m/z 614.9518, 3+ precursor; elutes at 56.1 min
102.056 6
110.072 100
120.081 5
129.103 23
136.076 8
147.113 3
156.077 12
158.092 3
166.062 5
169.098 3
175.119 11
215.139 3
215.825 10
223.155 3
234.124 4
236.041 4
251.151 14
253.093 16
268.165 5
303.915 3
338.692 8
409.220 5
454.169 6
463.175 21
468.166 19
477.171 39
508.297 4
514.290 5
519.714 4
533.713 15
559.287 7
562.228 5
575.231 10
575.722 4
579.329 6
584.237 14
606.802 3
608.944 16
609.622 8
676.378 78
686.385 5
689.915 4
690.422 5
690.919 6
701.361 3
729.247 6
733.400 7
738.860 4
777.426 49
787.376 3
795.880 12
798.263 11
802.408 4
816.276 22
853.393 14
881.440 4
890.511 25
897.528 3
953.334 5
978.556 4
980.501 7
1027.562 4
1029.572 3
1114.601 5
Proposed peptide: HN[+0.9840]NC[+57.0215]MASHLTPAVYAR, 99%
Modified residues: deamidation on N2 and carbamidomethylation on C4
Backbone bonds with an ion: 11 of 15
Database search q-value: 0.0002
Protein: Creatine kinase U-type, mitochondrial (Ckmt1, P30275)
Protein's organism: Mus musculus
Annotated peaks: 175.119 is y1 | 409.220 is y3 | 579.329 is y5 | 676.378 is y6 | 338.692 is y6++ | 777.426 is y7 | 890.511 is y8 | 1027.562 is y9 | 514.290 is y9++ | 1114.601 is y10 | 738.860 is y13++ | 795.880 is y14++ | 853.393 is y15++ | 253.093 is b2 | 729.247 is b6 | 816.276 is b7 | 953.334 is b8 | 477.171 is b8++ | 533.713 is b9++ | 584.237 is b10++ | 158.092 is y1-NH3 | 798.263 is b7-H2O | 468.166 is b8-H2O++ | 575.231 is b10-H2O++ | 575.722 is b10-NH3++ | 608.944 is prec-H2O+++ | 169.098 is PA internal | 215.139 is LT internal | 223.155 is HL-CO internal | 251.151 is HL internal | 268.165 is PAV internal | 110.072 is H immonium | 136.076 is Y immonium

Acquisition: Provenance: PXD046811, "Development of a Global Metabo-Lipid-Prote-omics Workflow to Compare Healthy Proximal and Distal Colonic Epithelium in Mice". The sample was sourced from Mus musculus. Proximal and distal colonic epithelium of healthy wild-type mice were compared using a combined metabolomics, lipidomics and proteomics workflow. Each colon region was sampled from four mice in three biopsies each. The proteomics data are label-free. Enzymatic digestion was performed using trypsin. Fragmentation was carried out by HCD, with Q Exactive HF-X as the instrument.